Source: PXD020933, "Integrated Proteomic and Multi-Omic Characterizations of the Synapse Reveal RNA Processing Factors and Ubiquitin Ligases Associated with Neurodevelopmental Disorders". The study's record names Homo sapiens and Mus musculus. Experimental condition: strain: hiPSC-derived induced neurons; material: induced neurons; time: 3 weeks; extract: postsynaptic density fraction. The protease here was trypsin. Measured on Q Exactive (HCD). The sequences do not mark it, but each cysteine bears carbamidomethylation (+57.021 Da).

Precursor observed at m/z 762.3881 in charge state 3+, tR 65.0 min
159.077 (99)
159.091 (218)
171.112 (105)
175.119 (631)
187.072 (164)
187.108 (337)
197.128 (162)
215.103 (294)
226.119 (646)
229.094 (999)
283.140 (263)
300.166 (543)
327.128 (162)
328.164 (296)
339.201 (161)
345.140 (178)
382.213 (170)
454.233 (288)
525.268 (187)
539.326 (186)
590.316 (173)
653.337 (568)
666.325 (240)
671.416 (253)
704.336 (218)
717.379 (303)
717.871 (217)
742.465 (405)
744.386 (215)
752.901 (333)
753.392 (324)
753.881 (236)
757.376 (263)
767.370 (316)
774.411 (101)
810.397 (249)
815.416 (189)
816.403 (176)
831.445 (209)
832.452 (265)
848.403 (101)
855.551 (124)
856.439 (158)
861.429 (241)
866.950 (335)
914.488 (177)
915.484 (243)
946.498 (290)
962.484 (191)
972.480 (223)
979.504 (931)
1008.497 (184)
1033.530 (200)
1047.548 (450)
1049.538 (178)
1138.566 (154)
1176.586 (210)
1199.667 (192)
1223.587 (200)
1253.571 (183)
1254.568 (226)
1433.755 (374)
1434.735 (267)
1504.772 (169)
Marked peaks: b3 229.094; y18 2+ 979.504; y1 175.119; a4 300.166; y13 1433.755; y16 2+ 866.950; y14 2+ 752.901; y6 717.379; b4 328.164; int. PQLD 454.233; y7-NH3 757.376; y15 2+ 810.397; y8 861.429; y14-NH3 2+ 744.386; y11 1223.587; int. PQLDA 525.268; y9 1008.497; y14 1504.772; int. PQL 339.201; y7 774.411
Call: GGNVPQLDAPISQFSGLKDADR
Estimated confidence: very high
Calculated monoisotopic mass: 2284.1448 Da
Backbone bonds with an ion: 12 of 21
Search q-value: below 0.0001
Protein match: Calcium-dependent secretion activator 1 (Cadps, Q80TJ1)
Residues: 640-661
Species: Mus musculus
Precursor neutral mass: 2284.142 Da